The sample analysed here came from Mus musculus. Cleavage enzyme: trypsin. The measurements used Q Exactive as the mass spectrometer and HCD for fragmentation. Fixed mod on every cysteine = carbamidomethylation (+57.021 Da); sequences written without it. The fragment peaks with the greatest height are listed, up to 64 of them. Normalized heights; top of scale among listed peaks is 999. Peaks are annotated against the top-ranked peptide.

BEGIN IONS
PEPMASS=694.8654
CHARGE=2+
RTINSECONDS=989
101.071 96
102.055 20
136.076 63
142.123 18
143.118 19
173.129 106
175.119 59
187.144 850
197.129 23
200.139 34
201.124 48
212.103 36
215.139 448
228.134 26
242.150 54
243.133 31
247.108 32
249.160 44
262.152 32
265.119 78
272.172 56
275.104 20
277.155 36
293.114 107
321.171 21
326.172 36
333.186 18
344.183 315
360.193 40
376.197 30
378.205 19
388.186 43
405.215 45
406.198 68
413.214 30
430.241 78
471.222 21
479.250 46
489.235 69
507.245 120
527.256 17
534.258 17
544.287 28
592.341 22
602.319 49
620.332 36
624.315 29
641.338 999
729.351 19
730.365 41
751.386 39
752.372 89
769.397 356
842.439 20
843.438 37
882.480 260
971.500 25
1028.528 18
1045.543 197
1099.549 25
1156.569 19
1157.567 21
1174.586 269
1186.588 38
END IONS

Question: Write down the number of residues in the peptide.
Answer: Peptide length = 12 residues.

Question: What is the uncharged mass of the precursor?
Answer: First m/z − 1.00728, then × 2: 1387.716 Da.

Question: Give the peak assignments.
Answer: 175.119 [y1]; 262.152 [y2]; 333.186 [y3]; 430.241 [y4]; 544.287 [y5]; 641.338 [y6]; 321.171 [y6^2+]; 769.397 [y7]; 882.480 [y8]; 1045.543 [y9]; 1174.586 [y10]; 215.139 [b2]; 344.183 [b3]; 507.245 [b4]; 620.332 [b5]; 413.214 [y4-NH3]; 527.256 [y5-NH3]; 624.315 [y6-NH3]; 751.386 [y7-H2O]; 752.372 [y7-NH3]; 376.197 [y7-H2O^2+]; 1156.569 [y10-H2O]; 1157.567 [y10-NH3]; 197.129 [b2-H2O]; 326.172 [b3-H2O]; 489.235 [b4-H2O]; 602.319 [b5-H2O]; 187.144 [a2]; 479.250 [a4]; 212.103 [internal PN]; 242.150 [internal LQ]; 243.133 [internal IE]; 249.160 [internal YL-CO]; 265.119 [internal EY-CO]; 275.104 [internal EY-H2O]; 277.155 [internal YL]; 293.114 [internal EY]; 388.186 [internal IEY-H2O]; 405.215 [internal YLQ]; 406.198 [internal IEY]; 534.258 [internal EYLQ]; 101.071 [imm(Q)]; 102.055 [imm(E)]; 136.076 [imm(Y)]

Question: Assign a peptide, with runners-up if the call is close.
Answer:
- TIEYLQPNPASR | 99%